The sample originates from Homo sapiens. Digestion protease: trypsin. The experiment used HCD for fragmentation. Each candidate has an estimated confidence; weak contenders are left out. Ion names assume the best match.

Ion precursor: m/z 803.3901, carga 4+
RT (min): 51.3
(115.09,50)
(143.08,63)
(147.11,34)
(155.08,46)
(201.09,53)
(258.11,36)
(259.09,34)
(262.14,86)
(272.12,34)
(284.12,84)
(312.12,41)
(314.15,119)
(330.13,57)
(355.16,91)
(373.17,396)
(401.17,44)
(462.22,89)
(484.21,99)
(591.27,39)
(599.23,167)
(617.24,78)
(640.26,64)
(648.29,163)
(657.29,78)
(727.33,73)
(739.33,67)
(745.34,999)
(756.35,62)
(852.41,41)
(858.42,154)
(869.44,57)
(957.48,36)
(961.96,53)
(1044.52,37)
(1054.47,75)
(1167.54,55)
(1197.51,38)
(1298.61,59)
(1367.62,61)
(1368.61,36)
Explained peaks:
- y1 +K, 147.11
- y2 +D, 262.14
- y4 +AE, 462.22
- y5 +E, 591.27
- y6 +G, 648.29
- y7 +P, 745.34
- y7^2+, 373.17
- y8 +I, 858.42
- y9 +V, 957.48
- y10 +S, 1044.52
- b2 +AA, 143.08
- b3 +E, 272.12
- b4 +E, 401.17
- b7 +ANA, 657.29
- b8 +V, 756.35
- b9 +L, 869.44
- b19^2+, 961.96
- y7-H2O, 727.33
- b7-NH3, 640.26
- b8-NH3, 739.33
- b9-NH3, 852.41
- a2, 115.09
- internal PG, 155.08
- internal AE, 201.09
- internal GEA, 258.11
- internal EE, 259.09
- internal PGE, 284.12
- internal AEE-H2O, 312.12
- internal AEE, 330.13
- internal PGEA, 355.16
- internal PGEAE, 484.21
- internal PGEAED, 599.23
Putative IDs:
* AAEEANAVLGLDTQGDHMVMLSVIPGEAEDK | 99%
PTMs: none; Elemental formula: C135H220N36O50S2; Intensity explained: 87%; Bond coverage: 16 of 30; Precursor neutral mass: 3209.531 Da